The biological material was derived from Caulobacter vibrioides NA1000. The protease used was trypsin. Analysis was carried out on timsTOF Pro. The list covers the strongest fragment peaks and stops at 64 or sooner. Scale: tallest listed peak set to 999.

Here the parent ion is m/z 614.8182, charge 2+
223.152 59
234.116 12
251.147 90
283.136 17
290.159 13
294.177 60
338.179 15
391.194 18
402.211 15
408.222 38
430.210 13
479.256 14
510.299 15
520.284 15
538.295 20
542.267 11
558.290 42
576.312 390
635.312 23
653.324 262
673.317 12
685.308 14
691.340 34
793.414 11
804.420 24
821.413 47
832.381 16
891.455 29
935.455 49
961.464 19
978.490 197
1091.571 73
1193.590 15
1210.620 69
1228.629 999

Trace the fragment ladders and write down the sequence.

With a charge of 2+, the precursor at m/z 614.8182 amounts to 1227.622 Da as a neutral molecule.

y series | from C-terminus | start H2O + H+ (19.018):
y2 294.177: +275.159 = a gap, perhaps F + K
y3 408.222: +114.045 = N
y4 479.256: +71.034 = A
y5 576.312: +97.056 = P
y6 691.340: +115.028 = D
y7 804.420: +113.080 = L/I
y8 891.455: +87.035 = S
y9 978.490: +87.035 = S
y10 1091.571: +113.081 = L/I
Taking the last y ion from MH+ leaves 137.06 = H

b series, N-terminal end first, starting from the mass of a proton (1.007):
b2 251.147: +250.140 = a gap, perhaps H + L/I
b3 338.179: +87.032 = S
b5 538.295: +200.116 = a gap, perhaps L/I + S, or T + V
b6 653.324: +115.029 = D
b8 821.413: +168.089 = a gap, perhaps A + P
b9 935.455: +114.042 = N
From: last b ion; to: whole peptide (MH+ - H2O); difference: 275.16 = a gap, perhaps F + K

Sequence with mass gaps: HLSSLDPAN<275.159>. I and L are not distinguished.

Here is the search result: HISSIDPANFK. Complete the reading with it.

275.159 = FK (calculated 275.163)
Whole peptide: calculated 1227.625 Da, measured 1227.622.

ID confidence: 99%
Peak identities: 223.152 [a2]; 251.147 [b2]; 283.136 [int. PAN]; 294.177 [y2]; 338.179 [b3]; 391.194 [y3-NH3]; 402.211 [b8-H2O++]; 408.222 [y3]; 430.210 [int. PANF]; 479.256 [y4]; 510.299 [a5]; 520.284 [b5-H2O]; 538.295 [b5]; 576.312 [y5]; 635.312 [b6-H2O]; 653.324 [b6]; 691.340 [y6]; 793.414 [a8]; 804.420 [y7]; 821.413 [b8]; 891.455 [y8]; 935.455 [b9]; 961.464 [y9-NH3]; 978.490 [y9]; 1091.571 [y10]; 1228.629 [parent]